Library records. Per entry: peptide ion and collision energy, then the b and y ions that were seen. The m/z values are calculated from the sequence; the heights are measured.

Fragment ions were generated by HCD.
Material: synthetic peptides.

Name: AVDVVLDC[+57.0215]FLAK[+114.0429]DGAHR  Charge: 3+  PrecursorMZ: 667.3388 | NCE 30
-----
171.113 <559> b2
175.119 <220> y1
286.140 <909> b3
312.178 <130> y2
385.208 <220> b4
440.236 <330> y4
484.277 <100> b5
555.263 <310> y5
564.799 <70> y9 2+
644.814 <330> y10 2+
702.328 <549> y11 2+
758.870 <999> y12 2+
797.401 <370> y6
808.404 <979> y13 2+
809.401 <300> b14 2+
857.938 <290> y14 2+
868.438 <639> y7
915.452 <929> y15 2+
981.522 <340> y8
1128.591 <180> y9
1288.621 <90> y10
1403.648 <170> y11
1516.733 <70> y12
-----

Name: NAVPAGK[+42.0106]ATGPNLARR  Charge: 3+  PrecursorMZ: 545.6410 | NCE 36
-----
175.119 <50> y1
186.087 <120> b2
285.156 <120> b3
442.757 <10> y8 2+
478.275 <20> y9 2+
563.328 <10> y10 2+
591.839 <90> y11 2+
627.357 <120> y12 2+
675.884 <999> y13 2+
725.418 <80> y14 2+
726.437 <10> y6
-----

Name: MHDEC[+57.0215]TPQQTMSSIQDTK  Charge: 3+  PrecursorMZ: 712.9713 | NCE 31
-----
147.113 <150> y1
248.160 <190> y2
269.107 <380> b2
363.187 <210> y3
384.134 <130> b3
455.221 <50> y8 2+
491.246 <250> y4
500.187 <60> b8 2+
513.176 <230> b4
564.216 <150> b9 2+
604.330 <160> y5
614.740 <150> b10 2+
673.207 <210> b5
682.330 <250> y12 2+
691.362 <300> y6
774.255 <999> b6
778.394 <839> y7
909.435 <539> y8
999.366 <180> b8
1010.482 <619> y9
1138.541 <270> y10
-----

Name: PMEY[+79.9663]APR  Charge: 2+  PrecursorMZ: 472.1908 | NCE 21
-----
175.119 <50> y1
229.101 <350> b2
272.172 <60> y2
343.209 <30> y3
358.143 <120> b3
423.664 <140> y6 2+
586.238 <200> y4
672.210 <50> b5
715.281 <999> y5
846.322 <599> y6
-----

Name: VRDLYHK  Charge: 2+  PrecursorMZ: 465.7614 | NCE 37
-----
147.113 <370> y1
256.177 <50> b2
284.172 <150> y2
371.204 <300> b3
392.709 <40> b6 2+
484.288 <290> b4
647.351 <999> b5
784.410 <200> b6
-----

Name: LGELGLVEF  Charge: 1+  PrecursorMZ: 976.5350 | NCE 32
-----
166.086 <60> y1
171.113 <230> b2
295.129 <150> y2
300.155 <799> b3
394.197 <60> y3
413.239 <260> b4
470.261 <999> b5
583.345 <440> b6
682.413 <190> b7
811.456 <60> b8
-----